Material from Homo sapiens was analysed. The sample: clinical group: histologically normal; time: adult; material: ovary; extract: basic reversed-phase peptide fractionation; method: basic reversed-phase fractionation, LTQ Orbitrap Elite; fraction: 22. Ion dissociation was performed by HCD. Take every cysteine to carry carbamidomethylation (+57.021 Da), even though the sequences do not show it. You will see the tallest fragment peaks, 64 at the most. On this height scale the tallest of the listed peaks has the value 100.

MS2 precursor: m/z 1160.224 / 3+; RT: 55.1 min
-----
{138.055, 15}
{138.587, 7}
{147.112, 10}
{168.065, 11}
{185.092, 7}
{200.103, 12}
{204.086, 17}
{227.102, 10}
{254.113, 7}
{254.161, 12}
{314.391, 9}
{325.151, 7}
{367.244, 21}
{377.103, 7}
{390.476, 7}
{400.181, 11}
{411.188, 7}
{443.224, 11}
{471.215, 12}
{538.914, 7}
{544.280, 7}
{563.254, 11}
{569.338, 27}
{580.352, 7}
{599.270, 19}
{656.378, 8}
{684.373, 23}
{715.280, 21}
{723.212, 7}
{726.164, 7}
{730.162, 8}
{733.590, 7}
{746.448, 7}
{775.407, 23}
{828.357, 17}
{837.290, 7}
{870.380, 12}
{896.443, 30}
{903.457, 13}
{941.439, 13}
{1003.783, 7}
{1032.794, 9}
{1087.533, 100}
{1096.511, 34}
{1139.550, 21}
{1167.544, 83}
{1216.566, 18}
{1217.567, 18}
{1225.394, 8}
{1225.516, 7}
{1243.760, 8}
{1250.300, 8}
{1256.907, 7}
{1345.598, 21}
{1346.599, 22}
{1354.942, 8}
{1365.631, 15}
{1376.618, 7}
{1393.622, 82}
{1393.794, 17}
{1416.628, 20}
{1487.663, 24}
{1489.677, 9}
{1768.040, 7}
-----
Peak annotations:
m/z 147.112: y1
m/z 254.161: b2
m/z 367.244: b3
m/z 544.280: y11(2+)
m/z 684.373: b6
m/z 775.407: y7
m/z 896.443: b8
m/z 903.457: y9
m/z 1376.618: b13-NH3
Proposed peptide: RPLPGYPDAEAPEPSSAGAQAAEEPSGAGSEELIK
Posterior probability: 60%
Observed mass: 3477.650 Da